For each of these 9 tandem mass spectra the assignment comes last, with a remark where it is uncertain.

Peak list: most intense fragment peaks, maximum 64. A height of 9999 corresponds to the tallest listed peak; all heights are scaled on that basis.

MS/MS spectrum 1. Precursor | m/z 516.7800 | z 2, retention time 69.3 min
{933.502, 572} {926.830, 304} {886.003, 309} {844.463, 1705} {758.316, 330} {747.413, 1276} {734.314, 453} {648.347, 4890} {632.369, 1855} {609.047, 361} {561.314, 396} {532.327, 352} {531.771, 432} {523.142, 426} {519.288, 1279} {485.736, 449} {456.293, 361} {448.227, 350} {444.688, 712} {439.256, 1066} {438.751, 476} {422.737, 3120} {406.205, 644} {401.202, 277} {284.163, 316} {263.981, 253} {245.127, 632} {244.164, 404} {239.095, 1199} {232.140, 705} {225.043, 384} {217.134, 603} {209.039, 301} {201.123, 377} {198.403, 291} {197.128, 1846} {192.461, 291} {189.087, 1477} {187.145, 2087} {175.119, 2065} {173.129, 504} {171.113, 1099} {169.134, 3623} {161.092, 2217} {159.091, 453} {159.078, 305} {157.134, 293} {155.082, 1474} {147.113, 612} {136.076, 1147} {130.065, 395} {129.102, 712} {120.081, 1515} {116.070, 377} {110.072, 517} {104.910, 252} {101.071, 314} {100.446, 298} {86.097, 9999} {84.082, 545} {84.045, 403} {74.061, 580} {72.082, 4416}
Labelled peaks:
| m/z | ion |
|---|---|
| 72.082 | immonium V |
| 74.061 | a1+ |
| 86.097 | immonium L/I |
| 159.091 | immonium W |
| 161.092 | a2+ |
| 169.134 | internal PV-CO |
| 173.129 | internal SL-CO |
| 175.119 | y1+ |
| 189.087 | b2+ |
| 197.128 | internal PV |
| 201.123 | internal SL |
| 245.127 | y2-NH3+ |
| 422.737 | y7++ |
| 448.227 | y3+ |
| 561.314 | y4+ |
| 648.347 | y5+ |
| 747.413 | y6+ |
| 844.463 | y7+ |
Top hit: TSPVSLWSR [90%]
Formula: C46H73N13O14
Bond coverage: 6 of 8

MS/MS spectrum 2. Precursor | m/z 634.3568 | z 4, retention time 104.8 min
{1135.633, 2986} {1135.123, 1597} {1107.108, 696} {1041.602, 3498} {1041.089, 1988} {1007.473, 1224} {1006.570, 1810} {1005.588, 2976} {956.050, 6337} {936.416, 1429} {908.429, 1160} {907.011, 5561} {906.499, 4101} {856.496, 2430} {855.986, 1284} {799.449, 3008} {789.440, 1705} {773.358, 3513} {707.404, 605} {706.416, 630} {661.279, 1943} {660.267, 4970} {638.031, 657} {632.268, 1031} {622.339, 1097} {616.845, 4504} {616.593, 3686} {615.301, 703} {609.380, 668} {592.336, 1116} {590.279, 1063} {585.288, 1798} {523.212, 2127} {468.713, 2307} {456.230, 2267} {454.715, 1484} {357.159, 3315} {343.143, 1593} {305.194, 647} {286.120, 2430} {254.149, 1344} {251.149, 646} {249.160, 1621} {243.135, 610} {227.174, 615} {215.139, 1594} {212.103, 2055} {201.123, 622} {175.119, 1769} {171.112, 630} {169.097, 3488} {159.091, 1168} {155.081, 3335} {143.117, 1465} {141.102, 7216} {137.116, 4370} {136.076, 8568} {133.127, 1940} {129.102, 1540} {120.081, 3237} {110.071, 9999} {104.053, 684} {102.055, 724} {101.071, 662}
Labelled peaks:
| m/z | ion |
|---|---|
| 102.055 | immonium E |
| 104.053 | immonium M |
| 110.071 | immonium H |
| 141.102 | a2+ |
| 169.097 | b2+ |
| 175.119 | y1+ |
| 286.120 | internal PGM |
| 305.194 | y5++ |
| 357.159 | internal PGMA |
| 592.336 | y22++++ |
| 609.380 | y5+ |
| 616.593 | y23++++ |
| 616.845 | y23++++ M+1 |
| 706.416 | y12++ |
| 789.440 | y22+++ |
| 799.449 | y14++ |
| 855.986 | y15++ |
| 856.496 | y15++ M+1 |
| 906.499 | y16++ |
| 956.050 | y17++ |
| 1005.588 | y18++ |
| 1041.089 | y19++ |
| 1135.123 | y21++ |
| 1135.633 | y21++ M+1 |
Top hit: APPGMAVVTLGEERPIGHLHLALR [90%]
Formula: C113H188N34O30S
Bond coverage: 12 of 23

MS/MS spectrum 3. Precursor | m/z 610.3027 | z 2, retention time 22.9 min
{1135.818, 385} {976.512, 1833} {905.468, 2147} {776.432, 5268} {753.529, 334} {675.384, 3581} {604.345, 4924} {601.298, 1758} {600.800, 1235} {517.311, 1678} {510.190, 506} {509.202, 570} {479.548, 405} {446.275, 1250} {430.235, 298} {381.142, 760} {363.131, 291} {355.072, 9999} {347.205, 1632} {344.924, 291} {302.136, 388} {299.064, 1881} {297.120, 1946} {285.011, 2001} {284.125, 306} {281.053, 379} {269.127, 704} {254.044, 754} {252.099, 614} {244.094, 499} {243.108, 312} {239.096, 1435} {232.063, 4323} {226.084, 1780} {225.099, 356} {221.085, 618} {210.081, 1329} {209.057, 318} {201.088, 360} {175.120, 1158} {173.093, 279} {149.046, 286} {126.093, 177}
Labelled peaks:
| m/z | ion |
|---|---|
| 173.093 | internal TA |
| 175.120 | y1+ |
| 201.088 | internal AE |
| 226.084 | b2-H2O+ |
| 244.094 | b2+ |
| 284.125 | internal AET-H2O |
| 297.120 | b3-H2O+ |
| 302.136 | internal AET |
| 347.205 | y3+ |
| 446.275 | y4+ |
| 517.311 | y5+ |
| 601.298 | precursor-H2O++ |
| 604.345 | y6+ |
| 675.384 | y7+ |
| 776.432 | y8+ |
| 905.468 | y9+ |
| 976.512 | y10+ |
Top hit: Q[Deamidated]NAETASAVATR [75%]; else QN[Deamidated]AETASAVATR [25%]
Positional isomers that this scan does not fully resolve.

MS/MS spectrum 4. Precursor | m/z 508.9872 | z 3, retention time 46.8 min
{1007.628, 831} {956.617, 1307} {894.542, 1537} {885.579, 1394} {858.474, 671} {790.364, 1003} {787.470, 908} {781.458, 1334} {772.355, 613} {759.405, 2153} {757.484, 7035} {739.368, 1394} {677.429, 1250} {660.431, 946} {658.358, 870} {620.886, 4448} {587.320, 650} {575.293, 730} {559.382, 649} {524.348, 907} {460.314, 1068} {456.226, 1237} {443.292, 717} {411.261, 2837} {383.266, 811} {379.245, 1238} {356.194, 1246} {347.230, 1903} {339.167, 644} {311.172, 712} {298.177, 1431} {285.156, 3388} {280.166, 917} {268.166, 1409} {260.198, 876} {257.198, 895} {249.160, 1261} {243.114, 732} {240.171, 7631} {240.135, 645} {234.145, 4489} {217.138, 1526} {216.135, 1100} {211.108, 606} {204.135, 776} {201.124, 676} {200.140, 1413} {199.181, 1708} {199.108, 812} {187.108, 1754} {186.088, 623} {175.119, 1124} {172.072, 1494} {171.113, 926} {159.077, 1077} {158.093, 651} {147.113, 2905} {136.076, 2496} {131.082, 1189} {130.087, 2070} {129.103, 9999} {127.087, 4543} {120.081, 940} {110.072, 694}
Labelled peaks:
| m/z | ion |
|---|---|
| 129.103 | y1-H2O+ |
| 130.087 | y1-NH3+ |
| 147.113 | y1+ |
| 216.135 | y2-H2O+ |
| 234.145 | y2+ |
| 257.198 | a2+ |
| 268.166 | b2-NH3+ |
| 280.166 | internal PTV-H2O |
| 285.156 | internal LGN |
| 298.177 | internal PTV |
| 347.230 | y3+ |
| 356.194 | internal GNLA |
| 379.245 | y7++ |
| 411.261 | internal PTVI |
| 443.292 | y8++ |
| 460.314 | y4+ |
| 524.348 | internal PTVII |
| 559.382 | y5+ |
| 620.886 | y12++ |
| 660.431 | y6+ |
| 677.429 | y13++ |
| 757.484 | y7+ |
| 885.579 | y8+ |
| 956.617 | y9+ |
Top hit: [Carbamyl]-KLGNLAKPTVIISK [99%]
Formula: C69H125N19O19
Bond coverage: 11 of 13

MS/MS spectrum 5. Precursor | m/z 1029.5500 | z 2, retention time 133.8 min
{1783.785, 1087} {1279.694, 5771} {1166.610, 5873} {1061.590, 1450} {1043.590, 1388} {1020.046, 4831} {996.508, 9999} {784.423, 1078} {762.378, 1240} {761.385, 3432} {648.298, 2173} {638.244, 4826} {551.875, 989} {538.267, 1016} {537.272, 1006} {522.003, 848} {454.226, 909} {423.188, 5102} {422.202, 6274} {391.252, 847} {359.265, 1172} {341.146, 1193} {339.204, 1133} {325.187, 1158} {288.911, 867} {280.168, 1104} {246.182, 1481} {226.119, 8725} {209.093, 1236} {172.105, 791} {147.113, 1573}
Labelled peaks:
| m/z | ion |
|---|---|
| 147.113 | y1+ |
| 209.093 | b2-NH3+ |
| 226.119 | b2+ |
| 246.182 | y2+ |
| 325.187 | b3+ |
| 339.204 | internal PQL |
| 341.146 | internal DPQ |
| 359.265 | y3+ |
| 422.202 | b4-H2O+ |
| 423.188 | b4-NH3+ |
| 537.272 | b5+ |
| 638.244 | internal PDYFD |
| 648.298 | b6-NH3+ |
| 761.385 | b7-NH3+ |
| 784.423 | y6+ |
| 996.508 | y8+ |
| 1020.046 | precursor-H2O++ |
| 1043.590 | b10-H2O+ |
| 1061.590 | b10+ |
| 1166.610 | y10+ |
| 1279.694 | y11+ |
Top hit: QPVDPQLLGIPDYFDIVK selected as M+1 [90%]
Formula: C97H149N21O28
Bond coverage: 10 of 17

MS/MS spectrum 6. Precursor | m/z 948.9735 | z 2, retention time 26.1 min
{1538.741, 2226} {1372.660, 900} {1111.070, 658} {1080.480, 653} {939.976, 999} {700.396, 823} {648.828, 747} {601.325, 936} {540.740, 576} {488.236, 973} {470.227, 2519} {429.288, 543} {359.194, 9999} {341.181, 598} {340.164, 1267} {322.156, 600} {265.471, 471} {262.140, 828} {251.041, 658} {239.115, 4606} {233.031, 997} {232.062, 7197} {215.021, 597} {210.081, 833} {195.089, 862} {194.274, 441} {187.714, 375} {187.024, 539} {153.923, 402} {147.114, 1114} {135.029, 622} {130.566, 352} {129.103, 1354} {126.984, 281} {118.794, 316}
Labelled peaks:
| m/z | ion |
|---|---|
| 129.103 | y1-H2O+ |
| 147.114 | y1+ |
| 239.115 | b2+ |
| 262.140 | y2+ |
| 322.156 | b3-H2O+ |
| 340.164 | b3+ |
| 341.181 | y3-H2O+ |
| 359.194 | y3+ |
| 470.227 | y4-H2O+ |
| 488.236 | y4+ |
| 540.740 | b10-H2O++ |
| 601.325 | y5+ |
| 648.828 | b12++ |
| 700.396 | y6+ |
| 939.976 | precursor-H2O++ |
| 1080.480 | b10-H2O+ |
| 1372.660 | y12+ |
| 1538.741 | b14+ |
Top hit: THTGKEDNNTVVLEPDK [99%]
Formula: C79H129N23O31
Bond coverage: 9 of 16

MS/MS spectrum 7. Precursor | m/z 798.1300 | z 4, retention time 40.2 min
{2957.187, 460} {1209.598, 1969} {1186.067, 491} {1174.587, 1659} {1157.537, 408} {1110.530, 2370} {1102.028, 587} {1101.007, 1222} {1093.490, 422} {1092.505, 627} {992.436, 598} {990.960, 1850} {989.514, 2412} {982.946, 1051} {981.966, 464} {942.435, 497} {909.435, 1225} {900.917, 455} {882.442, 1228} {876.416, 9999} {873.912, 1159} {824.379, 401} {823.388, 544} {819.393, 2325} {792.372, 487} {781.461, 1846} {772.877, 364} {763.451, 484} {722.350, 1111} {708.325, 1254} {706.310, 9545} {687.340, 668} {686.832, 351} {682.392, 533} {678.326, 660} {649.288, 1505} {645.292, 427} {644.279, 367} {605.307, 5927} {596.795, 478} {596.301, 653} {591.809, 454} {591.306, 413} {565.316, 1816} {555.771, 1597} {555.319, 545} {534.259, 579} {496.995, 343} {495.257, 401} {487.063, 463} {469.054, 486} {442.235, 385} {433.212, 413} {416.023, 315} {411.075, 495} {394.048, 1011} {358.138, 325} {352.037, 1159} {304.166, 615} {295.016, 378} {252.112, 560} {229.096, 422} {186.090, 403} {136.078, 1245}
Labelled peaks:
| m/z | ion |
|---|---|
| 136.078 | immonium Y |
| 186.090 | internal GQ |
| 229.096 | internal NN |
| 252.112 | b2+ |
| 304.166 | y2+ |
| 358.138 | internal NNE |
| 433.212 | y3+ |
| 495.257 | y9++ |
| 534.259 | y4+ |
| 555.771 | b11++ |
| 565.316 | b5+ |
| 596.301 | b12-H2O++ |
| 596.795 | b12-NH3++ |
| 605.307 | b12++ |
| 649.288 | y5+ |
| 678.326 | b13-NH3++ |
| 686.832 | b13++ |
| 706.310 | y6+ |
| 722.350 | b14++ |
| 772.877 | b15++ |
| 819.393 | y7+ |
| 823.388 | y16++ |
| 873.912 | y17++ |
| 876.416 | y8+ |
| 882.442 | b8+ |
| 900.917 | y18-NH3++ |
| 909.435 | y18++ |
| 981.966 | y19-H2O++ |
| 989.514 | y9+ |
| 990.960 | y19++ |
| 1092.505 | b11-H2O+ |
| 1093.490 | b11-NH3+ |
| 1101.007 | b22++ |
| 1110.530 | b11+ |
| 1157.537 | b23++ |
| 1174.587 | y11+ |
| 1186.067 | b24++ |
| 1209.598 | b12+ |
Top hit: NHTLVSTEGGNVYATGGNNEGQLGLGDTEER [99%]
Formula: C130H205N41O53
Bond coverage: 17 of 30

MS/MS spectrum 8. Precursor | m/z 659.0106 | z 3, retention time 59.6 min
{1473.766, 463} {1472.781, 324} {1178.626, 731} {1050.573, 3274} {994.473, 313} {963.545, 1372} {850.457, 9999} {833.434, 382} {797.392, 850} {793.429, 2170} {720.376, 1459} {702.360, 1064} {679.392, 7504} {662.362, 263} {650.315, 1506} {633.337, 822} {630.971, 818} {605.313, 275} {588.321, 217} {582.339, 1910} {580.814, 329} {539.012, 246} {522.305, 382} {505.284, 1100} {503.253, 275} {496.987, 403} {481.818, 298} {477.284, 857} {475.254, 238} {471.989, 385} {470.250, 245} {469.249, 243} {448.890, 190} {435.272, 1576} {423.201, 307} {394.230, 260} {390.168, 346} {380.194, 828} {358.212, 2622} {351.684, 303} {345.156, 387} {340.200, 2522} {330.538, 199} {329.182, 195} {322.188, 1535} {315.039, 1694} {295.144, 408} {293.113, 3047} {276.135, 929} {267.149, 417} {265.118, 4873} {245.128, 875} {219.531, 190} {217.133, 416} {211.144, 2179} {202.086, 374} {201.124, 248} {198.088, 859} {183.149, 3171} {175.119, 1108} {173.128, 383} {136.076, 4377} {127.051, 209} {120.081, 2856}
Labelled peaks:
| m/z | ion |
|---|---|
| 120.081 | immonium F |
| 136.076 | immonium Y |
| 173.128 | internal SI-CO |
| 175.119 | y1+ |
| 183.149 | internal PI-CO |
| 201.124 | internal SI |
| 211.144 | internal PI |
| 217.133 | internal PF-CO |
| 245.128 | internal PF |
| 265.118 | a2+ |
| 267.149 | internal FF-CO |
| 276.135 | internal FQ |
| 293.113 | b2+ |
| 295.144 | internal FF |
| 322.188 | y2+ |
| 329.182 | internal QSI |
| 340.200 | y5++ |
| 358.212 | internal PIF |
| 390.168 | b3+ |
| 423.201 | internal FFQ |
| 435.272 | y3+ |
| 475.254 | a4+ |
| 503.253 | b4+ |
| 505.284 | internal PIFF |
| 580.814 | y10-H2O++ |
| 582.339 | y4+ |
| 633.337 | internal PIFFQ |
| 650.315 | b5+ |
| 662.362 | y5-NH3+ |
| 679.392 | y5+ |
| 720.376 | internal PIFFQS |
| 793.429 | y6+ |
| 797.392 | b6+ |
| 833.434 | y7-NH3+ |
| 850.457 | y7+ |
| 963.545 | y8+ |
| 994.473 | b8-H2O+ |
| 1050.573 | y9+ |
| 1178.626 | y10+ |
| 1472.781 | y12+ |
Top hit: YEPIFFQSIGNPFIFR [99%]
Formula: C98H135N21O23
Bond coverage: 14 of 15

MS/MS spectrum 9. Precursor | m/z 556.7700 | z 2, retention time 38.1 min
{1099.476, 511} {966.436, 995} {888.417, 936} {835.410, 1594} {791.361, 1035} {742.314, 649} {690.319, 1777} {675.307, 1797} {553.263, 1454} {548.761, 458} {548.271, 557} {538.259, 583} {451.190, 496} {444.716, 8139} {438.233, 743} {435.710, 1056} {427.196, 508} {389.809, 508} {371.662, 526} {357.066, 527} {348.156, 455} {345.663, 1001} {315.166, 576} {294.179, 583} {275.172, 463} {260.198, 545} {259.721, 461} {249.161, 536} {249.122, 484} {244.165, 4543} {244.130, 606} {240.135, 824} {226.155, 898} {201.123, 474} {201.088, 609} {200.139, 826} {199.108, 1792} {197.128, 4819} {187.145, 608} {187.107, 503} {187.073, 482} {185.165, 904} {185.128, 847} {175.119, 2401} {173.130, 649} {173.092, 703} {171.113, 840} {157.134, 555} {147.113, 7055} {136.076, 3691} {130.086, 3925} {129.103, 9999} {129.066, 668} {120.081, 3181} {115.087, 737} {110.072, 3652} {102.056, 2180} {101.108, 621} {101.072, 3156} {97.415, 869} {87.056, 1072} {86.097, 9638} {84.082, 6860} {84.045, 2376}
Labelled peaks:
| m/z | ion |
|---|---|
| 84.045 | a1+ |
| 84.082 | immonium K-NH3 |
| 86.097 | immonium L/I |
| 101.072 | immonium Q |
| 101.108 | immonium K |
| 110.072 | immonium H |
| 129.103 | y1-H2O+ |
| 130.086 | y1-NH3+ |
| 136.076 | immonium Y |
| 147.113 | y1+ |
| 171.113 | internal PT-CO |
| 197.128 | a2+ |
| 199.108 | internal PT |
| 275.172 | y2+ |
| 294.179 | a3+ |
| 345.663 | y5++ |
| 435.710 | y7-H2O++ |
| 438.233 | y3+ |
| 444.716 | y7++ |
| 451.190 | internal PTHD |
| 553.263 | y4+ |
| 675.307 | b6+ |
| 690.319 | y5+ |
| 742.314 | internal PTHDYQ |
| 791.361 | y6+ |
| 888.417 | y7+ |
| 966.436 | b8+ |
Top hit: [Gln->pyro-Glu]-QIPTHDYQK [99%]
Formula: C50H73N13O16
Bond coverage: 7 of 8

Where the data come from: The specimen is from Homo sapiens. Enzyme: trypsin. MS/MS fragmentation: HCD.